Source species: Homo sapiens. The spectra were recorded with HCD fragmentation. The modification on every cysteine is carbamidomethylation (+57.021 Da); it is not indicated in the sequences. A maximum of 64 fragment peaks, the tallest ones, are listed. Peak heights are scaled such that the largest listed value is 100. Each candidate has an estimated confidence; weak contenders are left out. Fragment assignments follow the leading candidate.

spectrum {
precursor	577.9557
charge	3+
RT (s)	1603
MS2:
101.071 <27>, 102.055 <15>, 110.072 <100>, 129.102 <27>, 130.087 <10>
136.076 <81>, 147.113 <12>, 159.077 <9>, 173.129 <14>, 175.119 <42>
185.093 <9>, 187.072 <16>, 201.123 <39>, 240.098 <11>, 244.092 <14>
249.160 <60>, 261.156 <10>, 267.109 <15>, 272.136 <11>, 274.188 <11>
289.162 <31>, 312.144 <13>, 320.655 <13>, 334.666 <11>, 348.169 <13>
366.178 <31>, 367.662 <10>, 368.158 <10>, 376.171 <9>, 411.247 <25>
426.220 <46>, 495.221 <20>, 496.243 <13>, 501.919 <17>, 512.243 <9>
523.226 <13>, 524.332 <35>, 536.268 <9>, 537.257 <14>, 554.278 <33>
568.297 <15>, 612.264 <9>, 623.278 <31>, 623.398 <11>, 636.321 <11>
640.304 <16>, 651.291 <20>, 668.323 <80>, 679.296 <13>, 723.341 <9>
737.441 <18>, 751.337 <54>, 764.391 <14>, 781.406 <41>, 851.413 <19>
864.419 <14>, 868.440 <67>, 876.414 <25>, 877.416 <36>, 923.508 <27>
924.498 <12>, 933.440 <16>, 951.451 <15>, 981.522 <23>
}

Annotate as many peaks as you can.
y1 (175.119), y2 (289.162), y3 (426.220), y4 (554.278), y5 (668.323), y5++ (334.666), y6 (781.406), y7 (868.440), y8 (981.522), y12+++ (501.919), b3 (366.178), b4 (495.221), b5 (623.278), b5++ (312.144), b6 (751.337), b6++ (376.171), b7 (864.419), b8 (951.451), y2-NH3 (272.136), y4-H2O (536.268), y4-NH3 (537.257), y5-NH3 (651.291), y7-NH3 (851.413), b3-H2O (348.169), b6-NH3++ (367.662), b8-H2O (933.440), a2 (201.123), a6 (723.341), int. HE (267.109), int. HEQQ (523.226), Q immonium (101.071), E immonium (102.055), H immonium (110.072)

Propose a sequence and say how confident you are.
DLHEQQLSLNQHNR
Confidence: 99%